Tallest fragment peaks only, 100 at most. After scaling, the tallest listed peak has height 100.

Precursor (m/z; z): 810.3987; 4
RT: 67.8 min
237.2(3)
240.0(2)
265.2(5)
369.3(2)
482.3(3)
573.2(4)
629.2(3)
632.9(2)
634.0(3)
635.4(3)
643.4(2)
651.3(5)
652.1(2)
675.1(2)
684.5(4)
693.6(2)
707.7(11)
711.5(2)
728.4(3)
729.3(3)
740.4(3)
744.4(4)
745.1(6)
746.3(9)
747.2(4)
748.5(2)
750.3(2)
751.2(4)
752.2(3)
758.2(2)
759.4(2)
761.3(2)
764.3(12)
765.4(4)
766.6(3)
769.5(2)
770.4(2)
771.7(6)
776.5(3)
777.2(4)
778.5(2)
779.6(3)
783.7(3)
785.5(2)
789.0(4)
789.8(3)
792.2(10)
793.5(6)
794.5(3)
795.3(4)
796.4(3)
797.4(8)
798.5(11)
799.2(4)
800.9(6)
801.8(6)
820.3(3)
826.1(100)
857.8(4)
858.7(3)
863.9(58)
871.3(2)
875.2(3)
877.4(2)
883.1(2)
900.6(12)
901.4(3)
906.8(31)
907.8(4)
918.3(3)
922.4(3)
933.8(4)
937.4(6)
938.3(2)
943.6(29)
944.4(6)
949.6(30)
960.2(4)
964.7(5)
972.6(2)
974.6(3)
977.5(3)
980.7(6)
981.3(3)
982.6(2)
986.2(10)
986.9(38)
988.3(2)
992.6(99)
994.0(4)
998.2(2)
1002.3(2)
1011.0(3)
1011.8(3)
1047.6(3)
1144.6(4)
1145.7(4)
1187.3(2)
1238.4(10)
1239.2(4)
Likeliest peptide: TYEQELPEEVHQQLQELPEQWNNTKK (prob. 99%)
Mods: none
Molecular formula: C142H216N38O49
Calculated mass: 3237.5578 Da
Precursor mass error: +2.4 ppm
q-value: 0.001
Neutral mass: 3237.566 Da
Stretches of unproven order: T1-Y2, P7-E9, V10-L17, E19-K26
Fragment ions: {"237.2": "a2", "265.2": "b2", "651.3": "b5", "652.1": "b5 iso1", "707.7": "y17³⁺", "746.3": "b6-H2O", "764.3": "b6", "765.4": "b6 iso1", "826.1": "y20³⁺", "863.9": "y21³⁺", "900.6": "y22-H2O³⁺ or y7-H2O", "906.8": "y22³⁺", "943.6": "y23-NH3³⁺ or y23-H2O³⁺", "949.6": "y23³⁺", "986.2": "y24-H2O³⁺", "992.6": "y24³⁺", "1047.6": "y8", "1144.6": "y9", "1238.4": "y20²⁺"}

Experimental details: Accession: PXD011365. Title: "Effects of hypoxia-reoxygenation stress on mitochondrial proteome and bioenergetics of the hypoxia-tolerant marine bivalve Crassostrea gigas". Taxonomy: Magallana gigas. Sample details: material: gill mitochondria. enzyme=trypsin. The data were collected using CID fragmentation. Fragment masses are of low resolution, good to about 0.5 m/z.